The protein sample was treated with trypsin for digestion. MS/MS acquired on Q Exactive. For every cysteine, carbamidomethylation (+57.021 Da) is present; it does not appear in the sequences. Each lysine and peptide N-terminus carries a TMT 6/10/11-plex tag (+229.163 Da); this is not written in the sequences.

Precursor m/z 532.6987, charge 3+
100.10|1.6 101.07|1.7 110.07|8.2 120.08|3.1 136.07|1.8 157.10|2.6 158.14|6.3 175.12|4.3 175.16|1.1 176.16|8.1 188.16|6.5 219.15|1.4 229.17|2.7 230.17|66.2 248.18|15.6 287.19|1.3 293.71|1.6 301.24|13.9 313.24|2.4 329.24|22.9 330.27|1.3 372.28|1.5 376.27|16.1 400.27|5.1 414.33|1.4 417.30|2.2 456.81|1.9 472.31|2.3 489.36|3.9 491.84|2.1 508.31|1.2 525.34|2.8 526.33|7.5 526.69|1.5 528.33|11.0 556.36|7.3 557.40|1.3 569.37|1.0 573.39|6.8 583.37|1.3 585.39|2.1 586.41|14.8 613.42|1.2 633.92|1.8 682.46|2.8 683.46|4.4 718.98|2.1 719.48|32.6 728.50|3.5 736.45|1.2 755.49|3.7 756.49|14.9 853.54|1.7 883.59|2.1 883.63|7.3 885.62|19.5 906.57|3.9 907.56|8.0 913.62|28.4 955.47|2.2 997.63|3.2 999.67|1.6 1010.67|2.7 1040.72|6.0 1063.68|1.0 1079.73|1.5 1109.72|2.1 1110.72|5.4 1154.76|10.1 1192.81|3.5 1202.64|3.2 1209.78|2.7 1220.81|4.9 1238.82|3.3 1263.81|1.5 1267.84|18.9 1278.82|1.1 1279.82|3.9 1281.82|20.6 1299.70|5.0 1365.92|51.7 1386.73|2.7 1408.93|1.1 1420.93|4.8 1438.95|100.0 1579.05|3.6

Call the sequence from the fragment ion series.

Precursor m/z 532.6987, charge 3+, neutral mass 1595.074 Da.

Beginning at water plus a proton (19.018), read the y ions from the C-terminus:
y1 376.27: +357.25 = K(+229.16)
y2 489.36: +113.09 = L/I
y3 586.41: +97.05 = P
y4 683.46: +97.05 = P
y5 1040.72: +357.26 = K(+229.16)
y6 1154.76: +114.04 = N
y7 1267.84: +113.08 = L/I
Gap between the last y ion and the whole peptide (MH+): 328.24 = V with the terminal +229.16

We read the b series from the N-terminus, starting from a proton (1.007):
b1 329.24: +328.23 = V with the terminal +229.16
b3 556.36: +227.12 = possibly A + R, or L/I + N, or Q + V (order not shown)
b4 913.62: +357.26 = K(+229.16)
b5 1010.67: +97.05 = P
b7 1220.81: +210.14 = possibly L/I + P (order not shown)
Taking water and the last b ion from MH+ leaves 357.26 = K(+229.16)

The matching peptide is VINKPPLK; 1595.074 Da is its calculated mass. The masses do not tell L from I, so that choice is not read from the ladders.

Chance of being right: 99%
Fragment ions:
230.17	intact tag
293.71	y3++
301.24	a1+
329.24	b1+
376.27	y1+
414.33	a2+
489.36	y2+
526.69	prec-H2O+++
556.36	b3+
569.37	y6-NH3++
585.39	int INK
586.41	y3+
683.46	y4+
885.62	a4+
913.62	b4+
1010.67	b5+
1040.72	y5+
1154.76	y6+
1192.81	a7+
1220.81	b7+
1267.84	y7+